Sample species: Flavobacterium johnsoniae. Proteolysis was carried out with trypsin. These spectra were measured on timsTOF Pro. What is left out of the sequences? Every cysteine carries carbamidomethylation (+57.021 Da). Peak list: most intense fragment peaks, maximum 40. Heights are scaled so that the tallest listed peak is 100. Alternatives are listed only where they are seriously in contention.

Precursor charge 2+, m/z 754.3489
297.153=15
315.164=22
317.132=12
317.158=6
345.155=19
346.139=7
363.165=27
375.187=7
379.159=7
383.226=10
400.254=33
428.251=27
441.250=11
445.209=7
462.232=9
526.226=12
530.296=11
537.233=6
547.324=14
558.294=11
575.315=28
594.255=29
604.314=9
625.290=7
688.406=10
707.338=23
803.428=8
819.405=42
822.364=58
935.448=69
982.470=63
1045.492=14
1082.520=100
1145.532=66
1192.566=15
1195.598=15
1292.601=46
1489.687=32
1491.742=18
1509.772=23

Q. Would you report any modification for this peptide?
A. No.

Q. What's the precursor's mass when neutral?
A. First m/z − 1.00728, then × 2: 1506.683 Da.

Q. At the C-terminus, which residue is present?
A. The residue is lysine (K).

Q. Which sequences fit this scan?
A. NTFYYTNYFFK
P(correct): 0.99
Also possible: none found

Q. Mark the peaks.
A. 345.16 [b3-H2O+], 346.14 [b3-NH3+], 363.17 [b3+], 379.16 [internal YTN], 441.25 [y3+], 526.23 [b4+], 604.31 [y4+], 819.41 [y6+], 982.47 [y7+], 1145.53 [y8+], 1292.60 [y9+]